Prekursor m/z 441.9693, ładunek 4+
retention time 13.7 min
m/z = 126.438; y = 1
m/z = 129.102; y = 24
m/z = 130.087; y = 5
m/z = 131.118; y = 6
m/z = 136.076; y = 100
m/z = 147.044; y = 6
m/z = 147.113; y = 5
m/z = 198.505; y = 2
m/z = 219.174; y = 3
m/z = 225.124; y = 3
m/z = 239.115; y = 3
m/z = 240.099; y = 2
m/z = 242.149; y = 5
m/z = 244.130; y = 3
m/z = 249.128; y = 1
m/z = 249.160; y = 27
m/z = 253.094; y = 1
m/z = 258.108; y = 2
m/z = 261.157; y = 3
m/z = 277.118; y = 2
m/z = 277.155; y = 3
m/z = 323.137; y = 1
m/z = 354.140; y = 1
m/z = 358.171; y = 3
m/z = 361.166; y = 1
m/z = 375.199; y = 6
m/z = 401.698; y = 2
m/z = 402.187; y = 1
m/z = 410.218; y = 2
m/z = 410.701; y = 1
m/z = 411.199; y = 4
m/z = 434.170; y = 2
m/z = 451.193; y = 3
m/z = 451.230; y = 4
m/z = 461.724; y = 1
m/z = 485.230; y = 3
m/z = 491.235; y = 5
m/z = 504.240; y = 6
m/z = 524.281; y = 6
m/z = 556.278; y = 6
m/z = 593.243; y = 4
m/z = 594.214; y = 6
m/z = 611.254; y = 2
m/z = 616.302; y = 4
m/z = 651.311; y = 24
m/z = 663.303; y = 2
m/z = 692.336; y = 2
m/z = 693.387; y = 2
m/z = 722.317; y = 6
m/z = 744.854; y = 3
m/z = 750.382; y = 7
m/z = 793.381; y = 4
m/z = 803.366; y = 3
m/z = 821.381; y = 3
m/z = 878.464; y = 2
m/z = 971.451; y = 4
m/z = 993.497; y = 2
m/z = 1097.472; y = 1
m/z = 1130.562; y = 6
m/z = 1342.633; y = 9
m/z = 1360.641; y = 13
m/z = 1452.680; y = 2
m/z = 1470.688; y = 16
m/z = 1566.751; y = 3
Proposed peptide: YLQETHDKVFENNK
Chance of being right: 99%
Molecular formula: C78H117N21O26; Backbone bonds with an ion: 12 of 13; Source protein: Carbonic anhydrase (cas2, C1L336); Residues: 72-85; Organism: Sordaria macrospora; Neutral mass: 1763.848 Da
Fragment matches:
y1-18: 129.102
y1-17: 130.087
immonium Y: 136.076
y1: 147.113
internal TH: 239.115
internal QE-18: 240.099
internal LQ: 242.149
y2-17: 244.130
a2: 249.160
internal HD: 253.094
internal QE: 258.108
y2: 261.157
internal FE: 277.118
b2: 277.155
internal THD: 354.140
y3-17: 358.171
y3: 375.199
y4: 504.240
y10^2: 616.302
y5: 651.311
y12^2: 744.854
y6: 750.382
y7: 878.464
y8: 993.497
y9: 1130.562
y11-18: 1342.633
y11: 1360.641
y12-18: 1470.688

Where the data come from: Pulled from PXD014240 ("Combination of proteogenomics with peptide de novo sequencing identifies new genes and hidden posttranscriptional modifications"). Species: Sordaria macrospora. Experimental condition: strain: R19027 (wild type); genotype: wild type; genome: PRJNA391581; material: mycelium; time: 7 days; medium: BMM liquid medium; method: trypsin digestion, pH 8. Enzyme: trypsin.